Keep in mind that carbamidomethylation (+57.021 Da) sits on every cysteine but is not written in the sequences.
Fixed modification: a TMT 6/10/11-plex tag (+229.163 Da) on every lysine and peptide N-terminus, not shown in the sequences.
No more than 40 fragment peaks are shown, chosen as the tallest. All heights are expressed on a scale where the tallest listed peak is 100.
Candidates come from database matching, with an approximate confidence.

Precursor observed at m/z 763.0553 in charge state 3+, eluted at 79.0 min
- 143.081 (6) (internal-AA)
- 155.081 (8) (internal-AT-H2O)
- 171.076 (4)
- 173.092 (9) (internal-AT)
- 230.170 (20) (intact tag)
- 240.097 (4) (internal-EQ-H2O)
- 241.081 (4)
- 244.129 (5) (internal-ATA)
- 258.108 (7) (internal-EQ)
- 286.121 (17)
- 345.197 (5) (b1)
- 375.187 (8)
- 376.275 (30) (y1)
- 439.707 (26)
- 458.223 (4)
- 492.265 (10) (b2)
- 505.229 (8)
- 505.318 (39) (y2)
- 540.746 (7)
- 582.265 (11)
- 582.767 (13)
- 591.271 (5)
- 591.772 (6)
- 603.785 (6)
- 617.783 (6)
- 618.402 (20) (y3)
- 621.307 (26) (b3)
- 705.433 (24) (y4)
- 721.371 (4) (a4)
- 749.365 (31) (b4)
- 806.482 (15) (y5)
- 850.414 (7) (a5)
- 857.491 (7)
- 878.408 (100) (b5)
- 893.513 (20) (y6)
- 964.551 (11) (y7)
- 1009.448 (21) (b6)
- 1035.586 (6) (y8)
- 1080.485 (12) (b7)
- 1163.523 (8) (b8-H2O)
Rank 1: DFEQEMATAAASTSLEK
Estimated confidence: 99%
Modifications: only the fixed ones
Formula: C92[13C]8H161N21[15N]2O35S
Theoretical neutral mass: 2286.1455 Da
Precursor error: -0.6 ppm
Backbone bonds with an ion: 15 of 16
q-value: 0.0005
Specificity: one end was not made by the enzyme

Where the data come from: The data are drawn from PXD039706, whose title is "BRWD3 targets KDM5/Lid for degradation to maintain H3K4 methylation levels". This one is from Drosophila melanogaster. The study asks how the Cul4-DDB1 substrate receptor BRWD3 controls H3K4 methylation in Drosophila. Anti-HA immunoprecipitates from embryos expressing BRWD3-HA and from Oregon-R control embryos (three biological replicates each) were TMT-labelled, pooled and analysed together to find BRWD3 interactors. The sample: material: embryos; time: 18-24 h after egg laying; extract: anti-HA immunoprecipitation; mixed conditions: BRWD3-HA IP and Oregon-R control IP, 3 replicates each. Proteins were cut into peptides with trypsin. The measurements used Orbitrap Fusion as the mass spectrometer and HCD for fragmentation.